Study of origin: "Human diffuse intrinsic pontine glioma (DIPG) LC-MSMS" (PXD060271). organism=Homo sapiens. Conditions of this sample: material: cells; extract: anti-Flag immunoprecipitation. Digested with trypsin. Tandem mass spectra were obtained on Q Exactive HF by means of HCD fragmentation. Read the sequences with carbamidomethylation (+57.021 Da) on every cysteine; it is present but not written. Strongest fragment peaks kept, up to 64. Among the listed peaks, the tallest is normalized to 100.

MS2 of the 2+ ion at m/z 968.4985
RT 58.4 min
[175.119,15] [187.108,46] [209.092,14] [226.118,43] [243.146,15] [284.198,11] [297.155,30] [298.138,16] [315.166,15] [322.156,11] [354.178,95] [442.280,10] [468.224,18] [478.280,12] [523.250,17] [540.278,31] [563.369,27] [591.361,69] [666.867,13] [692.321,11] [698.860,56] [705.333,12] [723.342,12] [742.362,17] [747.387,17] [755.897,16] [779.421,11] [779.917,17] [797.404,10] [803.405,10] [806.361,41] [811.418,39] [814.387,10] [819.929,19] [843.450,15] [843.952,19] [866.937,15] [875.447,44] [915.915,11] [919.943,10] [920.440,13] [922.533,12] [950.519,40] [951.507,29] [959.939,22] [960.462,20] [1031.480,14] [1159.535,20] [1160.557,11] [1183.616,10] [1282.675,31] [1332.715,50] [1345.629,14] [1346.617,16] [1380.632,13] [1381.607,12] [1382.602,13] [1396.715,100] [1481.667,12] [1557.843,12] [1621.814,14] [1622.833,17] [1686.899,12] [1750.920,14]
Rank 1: IGLLGHPPHM[Oxidation]NVNPQQPA [99%]
Mods: oxidation on M10 | Formula: C85H134N26O24S | Precursor mass error: +2.0 ppm | Matched intensity: 53% | Bonds covered: 8 of 17 | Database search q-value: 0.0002 | Source protein: Inositol 1,4,5-trisphosphate-gated calcium channel ITPR1 (ITPR1, Q14643) | Organism: Homo sapiens | Precursor neutral mass: 1934.982 Da | Order not fixed by the main ion series: I1-L3, L4-H6, P7-H9, M10-V12, P17-A18
Identified fragments: 187.108: y2 +PA, 315.166: y3 +Q, 540.278: y5 +PQ, 1345.629: y12, 284.198: b3 +IGL, 591.361: b6 +LGH, 922.533: b9 +PPH, 1282.675: b12 +M[Oxidation]NV, 1396.715: b13 +N, 698.860: b13++, 747.387: b14++ +P, 1621.814: b15 +Q, 811.418: b15++, 875.447: b16++ +Q, 297.155: y3-H2O, 298.138: y3-NH3, 523.250: y5-NH3, 1332.715: b13-CH4SO, 866.937: b16-NH3++, 563.369: a6, 354.178: PQQ internal, 692.321: PPHM[Oxidation]NV internal